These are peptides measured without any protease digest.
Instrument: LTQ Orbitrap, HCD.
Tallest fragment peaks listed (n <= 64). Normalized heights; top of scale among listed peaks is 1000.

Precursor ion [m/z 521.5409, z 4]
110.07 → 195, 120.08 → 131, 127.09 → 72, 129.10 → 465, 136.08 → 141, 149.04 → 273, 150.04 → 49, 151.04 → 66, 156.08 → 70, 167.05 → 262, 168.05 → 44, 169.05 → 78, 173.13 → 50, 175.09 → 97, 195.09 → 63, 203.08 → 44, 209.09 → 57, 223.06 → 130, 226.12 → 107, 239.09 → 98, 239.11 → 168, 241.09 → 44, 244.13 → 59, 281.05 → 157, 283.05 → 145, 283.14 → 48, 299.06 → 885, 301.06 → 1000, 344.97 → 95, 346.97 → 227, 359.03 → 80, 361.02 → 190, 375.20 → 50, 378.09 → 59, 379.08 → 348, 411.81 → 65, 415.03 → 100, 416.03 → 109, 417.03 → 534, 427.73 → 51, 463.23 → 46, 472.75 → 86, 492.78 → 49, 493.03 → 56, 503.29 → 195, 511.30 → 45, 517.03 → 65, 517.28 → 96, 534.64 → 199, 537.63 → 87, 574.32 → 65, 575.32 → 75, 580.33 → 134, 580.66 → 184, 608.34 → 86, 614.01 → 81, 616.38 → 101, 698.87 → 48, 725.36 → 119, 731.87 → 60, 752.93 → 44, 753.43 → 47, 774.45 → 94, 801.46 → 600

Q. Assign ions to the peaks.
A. H immonium (110.07); F immonium (120.08); b2-H2O (226.12); b2 (244.13); y3 (375.20); y17^4 (492.78); y17^4+i (493.03); y4 (503.29); prec-H2O^4 (517.03); prec-NH3^4 (517.28); y14^3 (534.64); y15^3 (580.33); y15^3+i (580.66); y16^3 (614.01); y5 (616.38); b12^2 (698.87); y13^2 (752.93); y13^2+i (753.43); y7 (774.45); y14^2 (801.46)

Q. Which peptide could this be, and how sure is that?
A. DKTHPQFRSIVSALKREA
Reliability: firm